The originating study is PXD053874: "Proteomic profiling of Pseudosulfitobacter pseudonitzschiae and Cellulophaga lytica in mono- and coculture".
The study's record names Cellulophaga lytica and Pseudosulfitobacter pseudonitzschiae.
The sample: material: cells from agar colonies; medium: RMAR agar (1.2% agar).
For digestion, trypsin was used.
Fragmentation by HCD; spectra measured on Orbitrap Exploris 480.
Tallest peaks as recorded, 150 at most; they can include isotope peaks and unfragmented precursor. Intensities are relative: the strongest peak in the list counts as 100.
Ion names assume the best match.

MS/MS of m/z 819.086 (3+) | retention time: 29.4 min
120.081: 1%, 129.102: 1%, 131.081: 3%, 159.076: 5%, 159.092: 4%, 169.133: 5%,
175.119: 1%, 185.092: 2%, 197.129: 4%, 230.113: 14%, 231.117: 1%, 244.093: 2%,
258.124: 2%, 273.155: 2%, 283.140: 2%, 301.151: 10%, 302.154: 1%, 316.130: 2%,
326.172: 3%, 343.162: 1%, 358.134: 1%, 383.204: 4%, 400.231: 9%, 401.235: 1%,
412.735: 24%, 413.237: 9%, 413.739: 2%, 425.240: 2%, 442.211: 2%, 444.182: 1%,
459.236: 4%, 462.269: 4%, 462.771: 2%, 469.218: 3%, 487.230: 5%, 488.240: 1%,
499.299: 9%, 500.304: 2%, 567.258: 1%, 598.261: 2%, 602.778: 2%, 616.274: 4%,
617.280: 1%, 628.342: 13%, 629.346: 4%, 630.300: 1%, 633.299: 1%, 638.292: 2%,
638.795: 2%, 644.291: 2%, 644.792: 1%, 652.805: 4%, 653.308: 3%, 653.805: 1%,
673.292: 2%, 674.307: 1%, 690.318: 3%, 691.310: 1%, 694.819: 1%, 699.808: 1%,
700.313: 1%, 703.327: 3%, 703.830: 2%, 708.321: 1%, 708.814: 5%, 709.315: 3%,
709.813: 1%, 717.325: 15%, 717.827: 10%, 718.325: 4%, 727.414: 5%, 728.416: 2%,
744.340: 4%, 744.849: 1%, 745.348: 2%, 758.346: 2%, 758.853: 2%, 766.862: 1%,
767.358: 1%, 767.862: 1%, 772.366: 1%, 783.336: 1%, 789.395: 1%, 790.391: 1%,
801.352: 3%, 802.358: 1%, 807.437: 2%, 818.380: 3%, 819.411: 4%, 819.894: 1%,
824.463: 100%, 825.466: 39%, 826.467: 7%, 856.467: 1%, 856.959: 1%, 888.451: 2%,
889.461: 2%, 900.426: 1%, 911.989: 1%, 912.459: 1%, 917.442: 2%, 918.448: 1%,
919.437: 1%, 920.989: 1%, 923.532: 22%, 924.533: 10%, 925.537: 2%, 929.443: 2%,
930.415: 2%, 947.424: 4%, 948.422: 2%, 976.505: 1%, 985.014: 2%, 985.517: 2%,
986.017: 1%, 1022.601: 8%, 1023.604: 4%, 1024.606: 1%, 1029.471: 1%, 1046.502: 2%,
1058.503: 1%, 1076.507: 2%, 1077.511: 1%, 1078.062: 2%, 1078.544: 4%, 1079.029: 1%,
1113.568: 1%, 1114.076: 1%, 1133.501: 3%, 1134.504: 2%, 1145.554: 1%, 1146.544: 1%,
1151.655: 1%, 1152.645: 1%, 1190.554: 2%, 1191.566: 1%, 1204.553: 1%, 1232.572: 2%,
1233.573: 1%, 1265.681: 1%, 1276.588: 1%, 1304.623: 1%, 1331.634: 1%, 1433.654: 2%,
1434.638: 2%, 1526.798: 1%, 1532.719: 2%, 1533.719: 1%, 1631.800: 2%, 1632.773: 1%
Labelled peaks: y7 at 824.463, y7 isotope at 825.466, y7^2+ at 412.735, y8 at 923.532, b13^2+ at 717.325, b3 at 230.113, y5 at 628.342, b13^2+ isotope at 717.827, b4 at 301.151, y8 isotope at 924.533, y7^2+ isotope at 413.237, y3 at 400.231, y4 at 499.299, y9 at 1022.601, y7 2nd isotope at 826.467, VP-CO internal at 169.133, b5 at 487.230, y6 at 727.414, b2 at 159.076, b13-NH3^2+ at 708.814, b6 at 616.274, y8^2+ at 462.269, b12^2+ at 652.805, VP internal at 197.129, b7 at 744.340, y5 isotope at 629.346, b13^2+ 2nd isotope at 718.325, imm W at 159.092, y9 isotope at 1023.604, y3-NH3 at 383.204, a5 at 459.236, b13-NH3^2+ isotope at 709.315, b12^2+ isotope at 653.308, PVE internal at 326.172, b8 at 801.352, b5-H2O at 469.218, a2 at 131.081, EVVP internal at 425.240, b13 at 1433.654, b10 at 1076.507, b11 at 1190.554, y4 isotope at 500.304, y18^2+ at 1078.062, b14-NH3^2+ at 758.346, b9 at 929.443, WE internal at 316.130, b12-NH3^2+ at 644.291, b6-H2O at 598.261, y17^2+ isotope at 985.517, y7-NH3 at 807.437, b14 at 1532.719, y17^2+ at 985.014, y8 2nd isotope at 925.537, y7^2+ 2nd isotope at 413.739, b7 isotope at 745.348, a4 at 273.155, b4-H2O at 283.140, AW internal at 258.124, NE internal at 244.093, y6 isotope at 728.416, y8^2+ isotope at 462.771, b15 at 1631.800, b14-NH3^2+ isotope at 758.853, b14^2+ at 766.862, y3 isotope at 401.235, b10 isotope at 1077.511, b14^2+ isotope at 767.358, b14 isotope at 1533.719, y15^2+ at 856.467, y10 at 1151.655, NNE internal at 358.134, b11 isotope at 1191.566, b4 isotope at 302.154, y17-NH3^2+ at 976.505, b13-H2O^2+ at 708.321, y1 at 175.119, b6 isotope at 617.280, NEV internal at 343.162, b3 isotope at 231.117, b8 isotope at 802.358, y19^2+ at 1113.568, b12-NH3^2+ isotope at 644.792, y9 2nd isotope at 1024.606, y19^2+ isotope at 1114.076, imm F at 120.081, y17^2+ 2nd isotope at 986.017, b14^2+ 2nd isotope at 767.862, b10-H2O at 1058.503, b8-H2O at 783.336, b12^2+ 2nd isotope at 653.805, b13-NH3^2+ 2nd isotope at 709.813, y11 at 1265.681, y13 at 1526.798
Interpretation: SAAAWEQGKFNNEVVPVEVPQR, probability 99%
Mods: none
Formula: C109H167N31O34
Monoisotopic mass: 2454.2292 Da
Intensity explained: 84%
Backbone bonds with an ion: 19 of 21
Protein match: acetyl-CoA C-acetyltransferase (Celly_2417, F0RHG8)
Location: 185-206
Species: Cellulophaga lytica